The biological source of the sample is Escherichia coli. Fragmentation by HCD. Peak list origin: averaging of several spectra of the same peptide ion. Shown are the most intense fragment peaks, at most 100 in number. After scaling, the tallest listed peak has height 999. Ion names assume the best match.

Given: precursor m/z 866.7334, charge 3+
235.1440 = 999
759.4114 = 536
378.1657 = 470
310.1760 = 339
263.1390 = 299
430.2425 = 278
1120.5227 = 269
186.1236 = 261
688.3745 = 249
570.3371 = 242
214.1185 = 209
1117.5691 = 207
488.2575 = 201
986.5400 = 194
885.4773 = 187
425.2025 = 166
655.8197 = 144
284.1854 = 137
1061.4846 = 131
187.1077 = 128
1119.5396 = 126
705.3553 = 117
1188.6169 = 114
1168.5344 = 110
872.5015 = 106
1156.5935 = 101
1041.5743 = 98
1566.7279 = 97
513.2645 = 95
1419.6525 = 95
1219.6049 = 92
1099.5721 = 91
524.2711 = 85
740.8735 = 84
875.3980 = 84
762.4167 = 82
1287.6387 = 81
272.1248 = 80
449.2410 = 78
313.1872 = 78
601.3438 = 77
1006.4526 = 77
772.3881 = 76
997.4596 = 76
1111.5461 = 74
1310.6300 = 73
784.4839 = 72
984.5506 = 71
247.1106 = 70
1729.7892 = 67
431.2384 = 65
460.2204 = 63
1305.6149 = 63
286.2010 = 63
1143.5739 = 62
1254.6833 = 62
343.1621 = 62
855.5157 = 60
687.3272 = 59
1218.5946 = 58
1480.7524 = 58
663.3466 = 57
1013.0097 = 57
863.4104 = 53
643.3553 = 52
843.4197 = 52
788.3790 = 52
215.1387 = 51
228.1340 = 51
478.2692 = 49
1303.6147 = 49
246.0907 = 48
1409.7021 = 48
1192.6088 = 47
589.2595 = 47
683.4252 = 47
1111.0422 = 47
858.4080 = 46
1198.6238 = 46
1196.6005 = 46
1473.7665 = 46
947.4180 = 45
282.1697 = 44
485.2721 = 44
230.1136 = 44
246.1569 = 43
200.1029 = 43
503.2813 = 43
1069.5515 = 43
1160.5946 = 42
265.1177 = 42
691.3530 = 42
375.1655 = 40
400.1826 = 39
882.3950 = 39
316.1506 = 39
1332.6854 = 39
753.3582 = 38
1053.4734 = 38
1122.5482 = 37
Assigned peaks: 310.1760 (y2 +YK); 425.2025 (y3 +D); 524.2711 (y4 +V); 687.3272 (y5 +Y); 788.3790 (y6 +T); 1006.4526 (y8 +MS); 1305.6149 (y10 +K[Carbamidomethyl]N); 1419.6525 (y11 +N); 1566.7279 (y12 +F); 1729.7892 (y13 +Y); 997.4596 (y15 2+ +TY); 1061.4846 (y17 2+ +GA); 1168.5344 (y19 2+ +DV); 263.1390 (b2 +YV); 378.1657 (b3 +D); 947.4180 (b16-H2O 2+); 235.1440 (a2); 228.1340 (int. VGA); 230.1136 (int. GAT); 272.1248 (int. DVG); 343.1621 (int. DVGA)
Best candidate: YVDVGATYYFNK[Carbamidomethyl]NMSTYVDYK (good, 95%)
Modified residues: carbamidomethylation on K12 | Molecular formula: C120H168N26O37S | Explained intensity: 32% | Cleavages seen: 14 of 20 | Taxon: Escherichia coli